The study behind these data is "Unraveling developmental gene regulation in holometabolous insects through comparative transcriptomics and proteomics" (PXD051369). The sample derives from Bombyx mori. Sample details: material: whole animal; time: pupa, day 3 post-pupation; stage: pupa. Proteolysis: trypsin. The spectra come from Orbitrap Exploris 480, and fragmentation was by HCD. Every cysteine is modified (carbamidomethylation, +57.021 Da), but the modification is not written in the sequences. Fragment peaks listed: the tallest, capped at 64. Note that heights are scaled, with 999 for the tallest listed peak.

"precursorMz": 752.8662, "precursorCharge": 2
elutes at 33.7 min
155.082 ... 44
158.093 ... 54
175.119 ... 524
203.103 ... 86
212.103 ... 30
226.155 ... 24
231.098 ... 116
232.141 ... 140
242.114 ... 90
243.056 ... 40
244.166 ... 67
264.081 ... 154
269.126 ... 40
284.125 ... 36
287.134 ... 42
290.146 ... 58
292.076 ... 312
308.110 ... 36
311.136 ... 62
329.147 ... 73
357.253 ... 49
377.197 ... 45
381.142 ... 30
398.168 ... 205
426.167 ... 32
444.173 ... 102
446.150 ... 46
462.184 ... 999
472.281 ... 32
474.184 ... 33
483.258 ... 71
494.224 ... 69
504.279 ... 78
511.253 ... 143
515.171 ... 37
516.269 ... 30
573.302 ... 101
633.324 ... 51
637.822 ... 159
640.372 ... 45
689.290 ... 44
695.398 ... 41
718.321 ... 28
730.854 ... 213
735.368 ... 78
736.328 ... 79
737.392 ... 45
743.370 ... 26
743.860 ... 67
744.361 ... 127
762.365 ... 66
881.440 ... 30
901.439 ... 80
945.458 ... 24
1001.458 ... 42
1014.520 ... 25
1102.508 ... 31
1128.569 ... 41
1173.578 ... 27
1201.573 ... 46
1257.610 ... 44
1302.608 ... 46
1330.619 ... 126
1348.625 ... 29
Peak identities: y1 +R (175.119) | y4 +TVE (504.279) | y5 +E (633.324) | y6 +E (762.365) | y9^2 +NIR (573.302) | y10^2 +E (637.822) | b2 +TE (231.098) | b4 +EN (474.184) | b6 +IR (743.370) | b8 +EE (1001.458) | b9 +T (1102.508) | b10 +V (1201.573) | b11 +E (1330.619) | y1-17 (158.093) | y2-17 (287.134) | y7-17 (901.439) | y8-17 (1014.520) | y9-17 (1128.569) | y10-17 (1257.610) | a2 (203.103) | a10 (1173.578) | precursor-18^2 (743.860) | precursor-17^2 (744.361)
Ranking:
1. TEENIREETVER (prob. 99%)
Modified residues: none | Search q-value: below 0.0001 | Protein's organism: Bombyx mori | Neutral mass: 1503.718 Da